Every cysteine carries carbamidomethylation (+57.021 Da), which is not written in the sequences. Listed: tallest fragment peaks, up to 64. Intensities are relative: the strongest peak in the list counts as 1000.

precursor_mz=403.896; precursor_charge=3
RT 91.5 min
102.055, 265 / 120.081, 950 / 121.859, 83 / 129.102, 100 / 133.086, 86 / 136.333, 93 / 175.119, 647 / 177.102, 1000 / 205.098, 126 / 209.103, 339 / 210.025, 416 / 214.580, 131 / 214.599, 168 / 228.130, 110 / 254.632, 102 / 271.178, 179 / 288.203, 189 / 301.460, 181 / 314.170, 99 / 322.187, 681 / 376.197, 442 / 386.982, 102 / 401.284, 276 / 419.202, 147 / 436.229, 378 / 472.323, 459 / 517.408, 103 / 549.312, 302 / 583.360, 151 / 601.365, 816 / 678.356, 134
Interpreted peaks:
y1 175.12
y3 436.23
y4 549.31
y5 678.36
b2 209.10
b3 322.19
y3-NH3 419.20
Imm-E 102.06
Imm-F 120.08
Putative peptide: AHLPLEINFR - confident
Molecular formula: C56H88N16O14
Intensity explained: 42%
Bond coverage: 6 of 9
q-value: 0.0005
Order not shown by the fragments: A1-H2, P4-L5, N8-F9

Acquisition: Sample species: Sus scrofa domesticus. Proteins were digested with trypsin. Precursors were fragmented using HCD; instrument: Q Exactive HF.